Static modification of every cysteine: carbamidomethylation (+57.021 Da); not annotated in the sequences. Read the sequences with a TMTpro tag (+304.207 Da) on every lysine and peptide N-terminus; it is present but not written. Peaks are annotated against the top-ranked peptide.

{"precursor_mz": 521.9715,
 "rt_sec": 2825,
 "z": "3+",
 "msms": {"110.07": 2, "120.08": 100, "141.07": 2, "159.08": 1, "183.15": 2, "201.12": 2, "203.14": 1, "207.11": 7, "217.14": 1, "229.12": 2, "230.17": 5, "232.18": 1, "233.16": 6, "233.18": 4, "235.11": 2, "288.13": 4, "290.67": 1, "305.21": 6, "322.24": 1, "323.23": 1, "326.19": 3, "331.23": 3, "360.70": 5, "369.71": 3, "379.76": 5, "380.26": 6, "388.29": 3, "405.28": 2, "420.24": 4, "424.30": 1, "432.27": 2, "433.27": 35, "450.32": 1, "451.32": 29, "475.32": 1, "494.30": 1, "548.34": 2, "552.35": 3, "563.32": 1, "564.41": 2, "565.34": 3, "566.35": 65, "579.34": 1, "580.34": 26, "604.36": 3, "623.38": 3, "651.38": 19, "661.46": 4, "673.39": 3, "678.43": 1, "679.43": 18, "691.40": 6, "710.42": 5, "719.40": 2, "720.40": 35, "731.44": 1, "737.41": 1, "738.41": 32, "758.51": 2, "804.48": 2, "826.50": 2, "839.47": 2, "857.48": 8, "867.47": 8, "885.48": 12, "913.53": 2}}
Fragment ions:
| m/z | ion |
|---|---|
| 451.32 | y1 |
| 566.35 | y2 |
| 679.43 | y3 |
| 826.50 | y4 |
| 913.53 | y5 |
| 433.27 | b1 |
| 580.34 | b2 |
| 651.38 | b3 |
| 738.41 | b4 |
| 885.48 | b5 |
| 548.34 | y2-H2O |
| 563.32 | b2-NH3 |
| 720.40 | b4-H2O |
| 867.47 | b5-H2O |
| 405.28 | a1 |
| 552.35 | a2 |
| 623.38 | a3 |
| 710.42 | a4 |
| 857.48 | a5 |
| 141.07 | int AS-H2O |
| 159.08 | int AS |
| 201.12 | int ID-CO |
| 207.11 | int SF-CO |
| 229.12 | int ID |
| 235.11 | int SF |
| 120.08 | immonium F |
| 305.21 | intact tag |
Plausible peptides: {"QFASFIDK": "firm"}
Formula: C61[13C]14H116N12[15N]4O19; Intensity explained: 81%; Cleavages seen: 7 of 7; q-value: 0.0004; Observed mass: 1562.893 Da; Termini: one end was not made by the enzyme; Residues whose order the peaks leave open: none

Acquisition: The sample material stems from Mus musculus. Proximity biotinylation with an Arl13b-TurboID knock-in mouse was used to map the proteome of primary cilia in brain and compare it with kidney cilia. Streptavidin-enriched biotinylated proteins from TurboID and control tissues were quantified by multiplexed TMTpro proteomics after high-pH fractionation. Conditions of this sample: extract: streptavidin-enriched biotinylated proteins; fraction: fraction 6. Protein cleavage by trypsin. Fragmented using HCD.